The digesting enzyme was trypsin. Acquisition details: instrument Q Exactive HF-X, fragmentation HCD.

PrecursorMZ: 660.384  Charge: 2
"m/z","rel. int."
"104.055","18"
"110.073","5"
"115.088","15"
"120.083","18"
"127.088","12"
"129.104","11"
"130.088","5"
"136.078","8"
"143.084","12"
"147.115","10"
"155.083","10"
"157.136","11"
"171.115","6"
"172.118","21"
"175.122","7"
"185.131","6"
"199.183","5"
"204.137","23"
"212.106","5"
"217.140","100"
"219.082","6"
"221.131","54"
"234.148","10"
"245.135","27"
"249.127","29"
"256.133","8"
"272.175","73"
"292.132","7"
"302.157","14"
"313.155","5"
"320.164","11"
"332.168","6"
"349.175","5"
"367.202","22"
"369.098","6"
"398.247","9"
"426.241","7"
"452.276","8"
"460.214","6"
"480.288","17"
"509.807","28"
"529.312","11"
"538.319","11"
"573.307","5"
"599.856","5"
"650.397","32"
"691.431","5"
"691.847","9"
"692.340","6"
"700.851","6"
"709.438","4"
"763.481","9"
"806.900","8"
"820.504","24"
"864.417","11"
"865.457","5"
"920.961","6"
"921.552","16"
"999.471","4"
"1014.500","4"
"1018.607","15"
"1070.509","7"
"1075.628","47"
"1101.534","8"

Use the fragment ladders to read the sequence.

Converting the precursor at m/z 660.384 (2+) to neutral mass gives 1318.753 Da.

y series, reading in from the C-terminus, initial value water plus a proton (19.018):
y1 147.115: +128.097 = K
y2 204.137: +57.022 = G
y3 367.202: +163.065 = Y
y4 480.288: +113.086 = L/I
y6 650.397: +170.109 = tentatively A + V, or G + L/I, order unknown
y7 763.481: +113.084 = L/I
y8 820.504: +57.023 = G
y9 921.552: +101.048 = T
y10 1018.607: +97.055 = P
y11 1075.628: +57.021 = G
From the last y ion to the whole peptide (MH+): 244.13 = tentatively F + P, or L/I + M, order unknown

b series, N-terminal end first, starting from the mass of a proton (1.007):
b2 245.135: +244.128 = tentatively F + P, or L/I + M, order unknown
b3 302.157: +57.022 = G

Sequence with mass gaps: <gap 244.128>GPTGL<gap 170.109>LYGK. Each L may be isoleucine.

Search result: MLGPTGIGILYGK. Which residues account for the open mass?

244.128 = ML (calculated 244.125)
170.109 = GI (calculated 170.106)
Whole peptide: calculated 1318.732 Da, measured 1318.753.

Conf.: almost certain, 99%
What each peak is: imm M 104.06; GP-CO internal 127.09; y1-H2O+ 129.10; y1-NH3+ 130.09; imm Y 136.08; y1+ 147.12; GP internal 155.08; LG internal 171.12; y2+ 204.14; a2+ 217.14; b2+ 245.14; GPT internal 256.13; b3+ 302.16; GPTG internal 313.16; y3+ 367.20; PTGIG internal 426.24; y9-H2O++ 452.28; y4+ 480.29; y10++ 509.81; y11-H2O++ 529.31; y11++ 538.32; y6+ 650.40; y7+ 763.48; y8+ 820.50; y9+ 921.55; y10+ 1018.61; y11+ 1075.63